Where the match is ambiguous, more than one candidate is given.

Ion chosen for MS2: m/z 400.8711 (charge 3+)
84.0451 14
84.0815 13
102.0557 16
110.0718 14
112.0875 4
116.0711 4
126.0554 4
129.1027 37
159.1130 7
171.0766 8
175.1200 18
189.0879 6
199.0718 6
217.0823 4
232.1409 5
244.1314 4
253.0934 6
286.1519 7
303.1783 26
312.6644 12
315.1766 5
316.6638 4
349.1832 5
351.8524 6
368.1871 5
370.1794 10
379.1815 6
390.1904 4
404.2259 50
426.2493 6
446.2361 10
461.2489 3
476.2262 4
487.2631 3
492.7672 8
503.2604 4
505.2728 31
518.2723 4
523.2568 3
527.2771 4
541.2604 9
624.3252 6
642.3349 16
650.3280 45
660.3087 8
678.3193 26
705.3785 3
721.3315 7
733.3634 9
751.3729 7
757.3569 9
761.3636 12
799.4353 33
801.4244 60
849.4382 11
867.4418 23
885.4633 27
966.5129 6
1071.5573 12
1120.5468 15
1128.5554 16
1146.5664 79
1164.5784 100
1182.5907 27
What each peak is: 175.1200 = y1, 232.1409 = y2, 303.1783 = y3, 404.2259 = y4, 505.2728 = y5, 642.3349 = y6, 757.3569 = y7, 379.1815 = y7++, 885.4633 = y8, 492.7672 = y9++, 1071.5573 = y10, 217.0823 = b2, 286.1519 = y3-NH3, 487.2631 = y5-H2O, 244.1314 = y5-H2O++, 624.3252 = y6-H2O, 312.6644 = y6-H2O++, 370.1794 = y7-H2O++, 867.4418 = y8-H2O, 966.5129 = y9-H2O, 527.2771 = y10-H2O++, 199.0718 = b2-H2O, 541.2604 = b5-H2O, 678.3193 = b6-H2O, 390.1904 = b7-H2O++, 476.2262 = b9-H2O++, 102.0557 = a1, 189.0879 = a2, 84.0451 = imm E-H2O, 84.0815 = imm K-NH3, 110.0718 = imm H, 112.0875 = imm R-NH3
Top hit: ESVKDHTTAGR, secure
Modifications: none; Molecular formula: C48H81N17O19; Calculated monoisotopic mass: 1199.5895 Da; Bond coverage: 10 of 10; Protein match: Protein sel-1 homolog 1 (SEL1L, Q9UBV2); Position in protein: 43-53

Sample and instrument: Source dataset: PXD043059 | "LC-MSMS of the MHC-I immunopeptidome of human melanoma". The specimen is from Homo sapiens. Recorded for this sample: extract: MHC class I immunoprecipitated peptides. The peptides under study were measured in the absence of a protease digestion step. Note that the instrument was orbitrap.